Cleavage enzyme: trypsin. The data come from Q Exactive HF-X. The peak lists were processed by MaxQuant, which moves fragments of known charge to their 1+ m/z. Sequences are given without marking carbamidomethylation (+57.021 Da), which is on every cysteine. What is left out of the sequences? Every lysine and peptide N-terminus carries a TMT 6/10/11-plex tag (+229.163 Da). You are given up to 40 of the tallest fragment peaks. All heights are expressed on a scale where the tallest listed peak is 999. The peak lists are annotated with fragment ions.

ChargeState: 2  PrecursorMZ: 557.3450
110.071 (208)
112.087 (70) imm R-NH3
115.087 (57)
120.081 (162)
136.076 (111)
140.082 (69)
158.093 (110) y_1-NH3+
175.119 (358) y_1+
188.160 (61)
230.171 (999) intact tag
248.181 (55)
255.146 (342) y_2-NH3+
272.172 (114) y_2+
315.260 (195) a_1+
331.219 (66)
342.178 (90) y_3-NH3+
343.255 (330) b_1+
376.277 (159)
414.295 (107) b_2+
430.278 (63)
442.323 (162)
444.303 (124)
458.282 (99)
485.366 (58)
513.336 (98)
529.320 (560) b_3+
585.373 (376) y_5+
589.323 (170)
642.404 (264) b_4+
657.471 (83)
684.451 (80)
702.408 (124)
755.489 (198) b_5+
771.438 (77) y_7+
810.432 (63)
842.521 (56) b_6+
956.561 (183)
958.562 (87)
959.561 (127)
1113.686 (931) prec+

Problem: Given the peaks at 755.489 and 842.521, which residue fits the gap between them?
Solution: Observed 87.032, residue mass 87.032, matched to serine (S).

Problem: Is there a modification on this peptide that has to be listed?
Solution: No, none.

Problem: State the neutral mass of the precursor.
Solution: 1112.675 Da, i.e. (m/z − 1.00728) × 2.

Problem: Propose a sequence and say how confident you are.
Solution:
1. LADILSPR, 0.99

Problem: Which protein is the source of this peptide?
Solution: Rho guanine nucleotide exchange factor 17 (ARHGEF17, Q96PE2), residues 909 to 916.

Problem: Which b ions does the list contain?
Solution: b1, b2, b3, b4, b5 and b6.

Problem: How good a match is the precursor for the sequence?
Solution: The expected m/z is 557.3451, making the error -0.2 ppm.